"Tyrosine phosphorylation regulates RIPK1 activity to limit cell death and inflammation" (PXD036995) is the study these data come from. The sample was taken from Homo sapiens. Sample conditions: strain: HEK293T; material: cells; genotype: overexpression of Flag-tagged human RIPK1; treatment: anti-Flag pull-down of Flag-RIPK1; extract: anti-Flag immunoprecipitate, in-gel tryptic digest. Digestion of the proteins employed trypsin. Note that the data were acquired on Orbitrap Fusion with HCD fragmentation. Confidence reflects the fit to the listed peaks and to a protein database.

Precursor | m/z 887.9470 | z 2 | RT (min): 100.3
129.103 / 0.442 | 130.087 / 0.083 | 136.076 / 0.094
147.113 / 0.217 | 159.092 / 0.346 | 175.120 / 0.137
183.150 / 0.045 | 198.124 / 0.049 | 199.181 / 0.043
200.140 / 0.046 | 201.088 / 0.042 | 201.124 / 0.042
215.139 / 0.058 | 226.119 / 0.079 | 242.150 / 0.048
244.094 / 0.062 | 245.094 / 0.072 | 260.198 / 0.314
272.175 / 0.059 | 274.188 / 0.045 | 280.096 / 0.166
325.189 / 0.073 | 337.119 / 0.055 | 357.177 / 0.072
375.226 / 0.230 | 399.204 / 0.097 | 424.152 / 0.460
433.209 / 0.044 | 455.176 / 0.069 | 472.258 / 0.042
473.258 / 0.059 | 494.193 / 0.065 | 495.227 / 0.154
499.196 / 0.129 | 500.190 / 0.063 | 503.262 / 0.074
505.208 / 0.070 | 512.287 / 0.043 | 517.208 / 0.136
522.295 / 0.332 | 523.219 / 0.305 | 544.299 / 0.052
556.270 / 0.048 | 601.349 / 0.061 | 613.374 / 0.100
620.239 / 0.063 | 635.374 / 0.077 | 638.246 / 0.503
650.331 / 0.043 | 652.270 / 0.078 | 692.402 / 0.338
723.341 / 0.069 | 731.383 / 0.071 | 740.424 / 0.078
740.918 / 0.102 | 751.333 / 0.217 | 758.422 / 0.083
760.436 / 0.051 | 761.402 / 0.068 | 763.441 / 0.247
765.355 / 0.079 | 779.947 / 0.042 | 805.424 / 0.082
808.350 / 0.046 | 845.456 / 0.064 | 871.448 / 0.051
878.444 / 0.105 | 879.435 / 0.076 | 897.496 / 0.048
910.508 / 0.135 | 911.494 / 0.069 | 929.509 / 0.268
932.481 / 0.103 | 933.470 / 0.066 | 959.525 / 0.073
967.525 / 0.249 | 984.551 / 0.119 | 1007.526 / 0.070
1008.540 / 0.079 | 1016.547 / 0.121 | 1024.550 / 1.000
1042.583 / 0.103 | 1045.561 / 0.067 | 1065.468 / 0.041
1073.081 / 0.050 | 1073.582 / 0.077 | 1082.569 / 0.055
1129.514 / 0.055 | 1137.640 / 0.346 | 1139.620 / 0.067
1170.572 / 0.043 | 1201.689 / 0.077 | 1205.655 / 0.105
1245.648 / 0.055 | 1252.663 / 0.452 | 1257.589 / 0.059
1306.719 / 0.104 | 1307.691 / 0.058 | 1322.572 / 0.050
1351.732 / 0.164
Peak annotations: 147.11 -> y1+ +K; 260.20 -> y2+ +L; 375.23 -> y3+ +D; 522.30 -> y4+ +F; 635.37 -> y5+ +L; 692.40 -> y6+ +G; 763.44 -> y7+ +A; 910.51 -> y8+ +F; 967.53 -> y9+ +G; 1024.55 -> y10+ +G; 1137.64 -> y11+ +L; 1252.66 -> y12+ +D; 1351.73 -> y13+ +V; 740.42 -> y14++ +K; 424.15 -> b4+; 523.22 -> b5+ +V; 638.25 -> b6+ +D; 751.33 -> b7+ +L; 808.35 -> b8+ +G; 129.10 -> y1-H2O+; 130.09 -> y1-NH3+; 1007.53 -> y10-NH3+; 505.21 -> b5-H2O+; 620.24 -> b6-H2O+; 1065.47 -> b11-H2O+; 495.23 -> a5+; 723.34 -> a7+; 879.44 -> p-NH3++; 242.15 -> internal AGL; 280.10 -> internal C(+47.98)K; 337.12 -> internal GC(+47.98)K; 433.21 -> internal GLFD; 494.19 -> internal C(+47.98)KVD
Top candidate: SGC(+47.98)KVDLGGFAGLFDLK
Assignment confidence: 85%
PTMs: trioxidation on C3; Formula: C78H123N19O26S; Calculated mass: 1773.8607 Da; Mass error: +10.5 ppm; Explained intensity: 58%; Bond coverage: 14 of 16; Protein: Trifunctional purine biosynthetic protein adenosine-3 (GART, P22102); Protein positions: 464-480; Order not fixed by the main ion series: S1-C3